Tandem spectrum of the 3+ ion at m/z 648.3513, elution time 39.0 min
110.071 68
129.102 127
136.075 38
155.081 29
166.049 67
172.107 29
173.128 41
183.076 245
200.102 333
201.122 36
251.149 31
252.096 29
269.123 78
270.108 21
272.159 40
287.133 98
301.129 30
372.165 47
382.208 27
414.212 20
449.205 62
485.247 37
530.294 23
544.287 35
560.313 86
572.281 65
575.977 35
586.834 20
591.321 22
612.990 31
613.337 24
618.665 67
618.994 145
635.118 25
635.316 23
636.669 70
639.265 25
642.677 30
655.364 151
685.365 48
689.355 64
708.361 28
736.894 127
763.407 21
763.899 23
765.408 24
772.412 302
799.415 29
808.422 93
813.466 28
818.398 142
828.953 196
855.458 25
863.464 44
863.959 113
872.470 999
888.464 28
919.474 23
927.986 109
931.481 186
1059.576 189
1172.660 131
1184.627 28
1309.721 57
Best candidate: AQSIAYHLKIEEQREK, 99%
PTMs: none | Formula: C85H139N25O27 | Precursor mass error: +2.5 ppm | Matched intensity: 80% | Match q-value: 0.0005 | Neutral mass: 1942.032 Da | Stretches of unproven order: A1-Q2, Q13-K16
Ion assignments: 560.31 is y4; 689.36 is y5; 818.40 is y6; 931.48 is y7; 1059.58 is y8; 530.29 is y8(2+); 1172.66 is y9; 586.83 is y9(2+); 1309.72 is y10; 655.36 is y10(2+); 736.89 is y11(2+); 772.41 is y12(2+); 828.95 is y13(2+); 872.47 is y14(2+); 200.10 is b2; 287.13 is b3; 129.10 is y1-18; 763.41 is y12-18(2+); 763.90 is y12-17(2+); 863.46 is y14-18(2+); 863.96 is y14-17(2+); 927.99 is y15-17(2+); 183.08 is b2-17; 269.12 is b3-18; 270.11 is b3-17; 382.21 is b4-18; 172.11 is a2; 642.68 is prec-17(3+); 173.13 is int. SI-28; 201.12 is int. SI; 251.15 is int. HL; 272.16 is int. SIA; 301.13 is int. YH; 372.17 is int. AYH; 414.21 is int. YHL; 485.25 is int. IAYH; 110.07 is Imm-H; 136.08 is Imm-Y

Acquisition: Source species: Homo sapiens. HLA ligandomics of clear cell renal cell carcinoma tumors, paired non-tumor kidney tissue and benign tissues was used to find tumor-exclusive HLA-presented peptides. These were intersected with ccRCC-enriched pathway genes from transcriptomics to propose immunotherapy targets. The sample: material: tumor tissue; clinical group: clear cell renal cell carcinoma; extract: HLA class II peptides (Tü39 and L243 immunoprecipitation). Data were acquired on peptides that had not been treated with a protease. Tandem mass spectra were obtained on LTQ Orbitrap by means of HCD fragmentation.